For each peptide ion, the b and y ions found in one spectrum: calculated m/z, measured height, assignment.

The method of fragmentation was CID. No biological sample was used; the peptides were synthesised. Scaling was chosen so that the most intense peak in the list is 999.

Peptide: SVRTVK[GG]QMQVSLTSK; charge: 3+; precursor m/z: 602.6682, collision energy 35
1) 187.108  40 [b_2]
2) 224.642  20 [y_4 2+]
3) 234.145  70 [y_2]
4) 268.158  10 [y_5 2+]
5) 272.166  40 [b_5 2+]
6) 317.692  30 [y_6 2+]
7) 335.193  140 [y_3]
8) 343.209  220 [b_3]
9) 381.721  40 [y_7 2+]
10) 393.235  280 [b_6 2+]
11) 444.257  130 [b_4]
12) 447.242  120 [y_8 2+]
13) 448.277  410 [y_4]
14) 457.264  420 [b_7 2+]
15) 511.271  90 [y_9 2+]
16) 522.785  679 [b_8 2+]
17) 535.309  729 [y_5]
18) 543.325  769 [b_5]
19) 586.814  669 [b_9 2+]
20) 632.340  240 [y_10 2+]
21) 634.377  999 [y_6]
22) 636.348  340 [b_10 2+]
23) 679.864  130 [b_11 2+]
24) 681.874  80 [y_11 2+]
25) 732.398  90 [y_12 2+]
26) 736.406  160 [b_12 2+]
27) 762.436  909 [y_7]
28) 785.463  250 [b_6]
29) 786.930  140 [b_13 2+]
30) 810.448  290 [y_13 2+]
31) 830.446  170 [b_14 2+]
32) 859.983  40 [y_14 2+]
33) 893.476  509 [y_8]
34) 913.521  160 [b_7]
35) 1021.535  180 [y_9]
36) 1044.562  40 [b_8]

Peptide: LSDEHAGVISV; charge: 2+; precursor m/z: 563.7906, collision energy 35
1) 201.123  80 [b_2]
2) 205.118  410 [y_2]
3) 316.150  10 [b_3]
4) 318.202  150 [y_3]
5) 341.698  10 [y_7 2+]
6) 405.193  50 [b_8 2+]
7) 406.219  20 [y_8 2+]
8) 417.271  130 [y_4]
9) 445.193  30 [b_4]
10) 461.735  130 [b_9 2+]
11) 463.733  40 [y_9 2+]
12) 474.292  50 [y_5]
13) 505.251  470 [b_10 2+]
14) 507.249  410 [y_10 2+]
15) 545.329  250 [y_6]
16) 582.252  40 [b_5]
17) 653.289  50 [b_6]
18) 682.388  20 [y_7]
19) 710.310  40 [b_7]
20) 809.379  370 [b_8]
21) 811.431  40 [y_8]
22) 922.463  999 [b_9]
23) 926.458  100 [y_9]
24) 1009.495  50 [b_10]
25) 1013.490  50 [y_10]

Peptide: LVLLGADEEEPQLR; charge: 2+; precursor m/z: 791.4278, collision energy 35
1) 288.203  20 [y_2]
2) 326.244  150 [b_3]
3) 416.262  10 [y_3]
4) 439.328  80 [b_4]
5) 496.349  60 [b_5]
6) 513.314  999 [y_4]
7) 567.386  100 [b_6]
8) 572.267  20 [y_10 2+]
9) 628.810  150 [y_11 2+]
10) 642.357  310 [y_5]
11) 682.413  80 [b_7]
12) 685.352  679 [y_12 2+]
13) 734.886  20 [y_13 2+]
14) 771.400  230 [y_6]
15) 811.456  90 [b_8]
16) 900.442  190 [y_7]
17) 940.499  160 [b_9]
18) 1015.469  370 [y_8]
19) 1069.541  569 [b_10]
20) 1086.506  210 [y_9]
21) 1143.528  819 [y_10]
22) 1256.612  160 [y_11]
23) 1294.652  20 [b_12]
24) 1369.696  50 [y_12]
25) 1407.737  70 [b_13]

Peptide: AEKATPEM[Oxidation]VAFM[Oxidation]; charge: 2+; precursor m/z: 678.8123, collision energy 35
1) 313.122  160 [y_2]
2) 329.182  20 [b_3]
3) 384.159  90 [y_3]
4) 400.219  50 [b_4]
5) 483.227  170 [y_4]
6) 501.267  589 [b_5]
7) 522.755  20 [b_10 2+]
8) 578.772  50 [y_10 2+]
9) 596.289  60 [b_11 2+]
10) 630.263  60 [y_5]
11) 643.294  10 [y_11 2+]
12) 727.362  40 [b_7]
13) 759.305  10 [y_6]
14) 856.358  999 [y_7]
15) 874.398  70 [b_8]
16) 957.406  90 [y_8]
17) 973.466  170 [b_9]
18) 1028.443  70 [y_9]
19) 1044.503  260 [b_10]
20) 1156.538  10 [y_10]
21) 1191.571  170 [b_11]

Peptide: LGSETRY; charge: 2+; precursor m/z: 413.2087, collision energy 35
1) 171.113  411 [b_2]
2) 182.081  176 [y_1]
3) 258.145  118 [b_3]
4) 322.672  118 [b_6 2+]
5) 328.156  235 [y_5 2+]
6) 338.182  59 [y_2]
7) 387.187  118 [b_4]
8) 439.230  411 [y_3]
9) 568.273  235 [y_4]
10) 644.336  235 [b_6]
11) 655.305  999 [y_5]
12) 712.326  646 [y_6]

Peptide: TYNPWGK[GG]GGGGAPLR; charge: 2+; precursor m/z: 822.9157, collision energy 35
1) 265.118  20 [b_2]
2) 379.161  20 [b_3]
3) 385.256  140 [y_3]
4) 456.293  30 [y_4]
5) 476.214  10 [b_4]
6) 492.273  10 [y_10 2+]
7) 513.314  40 [y_5]
8) 570.336  60 [y_6]
9) 585.312  90 [y_11 2+]
10) 627.357  80 [y_7]
11) 633.839  999 [y_12 2+]
12) 662.293  30 [b_5]
13) 684.379  380 [y_8]
14) 690.860  609 [y_13 2+]
15) 719.315  40 [b_6]
16) 735.860  10 [b_14 2+]
17) 772.392  20 [y_14 2+]
18) 926.517  100 [y_9]
19) 961.453  120 [b_7]
20) 983.538  240 [y_10]
21) 1018.474  20 [b_8]
22) 1075.496  10 [b_9]
23) 1132.517  10 [b_10]
24) 1169.617  40 [y_11]
25) 1260.576  70 [b_12]
26) 1266.670  250 [y_12]
27) 1380.713  20 [y_13]
28) 1470.712  20 [b_14]

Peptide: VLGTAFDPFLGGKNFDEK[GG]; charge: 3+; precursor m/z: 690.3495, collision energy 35
1) 213.160  30 [b_2]
2) 261.156  10 [y_1]
3) 390.198  10 [y_2]
4) 442.266  10 [b_5]
5) 505.225  10 [y_3]
6) 652.294  40 [y_4]
7) 740.857  40 [y_12 2+]
8) 814.391  90 [y_13 2+]
9) 849.910  50 [y_14 2+]
10) 900.434  20 [y_15 2+]
11) 928.944  999 [y_16 2+]
12) 985.486  30 [y_17 2+]
13) 1008.474  20 [y_8]

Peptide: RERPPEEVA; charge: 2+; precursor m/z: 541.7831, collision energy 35
1) 189.123  42 [y_2]
2) 270.156  31 [b_4 2+]
3) 286.151  156 [b_2]
4) 318.682  52 [b_5 2+]
5) 383.204  666 [b_6 2+]
6) 442.252  385 [b_3]
7) 447.725  999 [b_7 2+]
8) 463.733  312 [y_8 2+]
9) 497.259  739 [b_8 2+]
10) 641.314  822 [y_6]
11) 765.400  21 [b_6]
12) 797.415  198 [y_7]
13) 894.443  10 [b_7]
14) 926.458  62 [y_8]